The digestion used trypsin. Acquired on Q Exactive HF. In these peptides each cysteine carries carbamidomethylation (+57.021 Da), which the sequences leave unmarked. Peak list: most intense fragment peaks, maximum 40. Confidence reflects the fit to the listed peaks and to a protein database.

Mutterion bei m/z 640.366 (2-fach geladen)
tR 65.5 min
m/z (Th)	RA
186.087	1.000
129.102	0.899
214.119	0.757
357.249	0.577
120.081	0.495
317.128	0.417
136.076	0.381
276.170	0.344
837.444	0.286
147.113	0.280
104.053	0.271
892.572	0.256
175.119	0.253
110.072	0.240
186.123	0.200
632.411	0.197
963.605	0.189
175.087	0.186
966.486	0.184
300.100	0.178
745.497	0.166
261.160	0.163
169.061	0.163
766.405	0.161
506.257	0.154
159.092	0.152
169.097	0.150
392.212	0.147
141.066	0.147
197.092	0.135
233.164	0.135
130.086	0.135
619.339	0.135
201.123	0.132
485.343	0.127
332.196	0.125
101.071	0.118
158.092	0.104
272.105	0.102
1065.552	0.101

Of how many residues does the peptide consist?
Residue count: 11.

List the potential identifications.
ANMAFIFKPLK
Match confidence: 99%

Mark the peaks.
{"b2": 186.09, "y1-H2O": 129.10, "y3": 357.25, "imm F": 120.08, "b3": 317.13, "internal FK": 276.17, "y1": 147.11, "imm M": 104.05, "y7": 892.57, "y5": 632.41, "y8": 963.61, "b3-NH3": 300.10, "y6": 745.50, "internal FI": 261.16, "b2-NH3": 169.06, "internal FI-CO": 233.16, "y1-NH3": 130.09, "y4": 485.34, "internal AFI": 332.20, "a2": 158.09}

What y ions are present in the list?
y1, y3, y4, y5, y6, y7 and y8.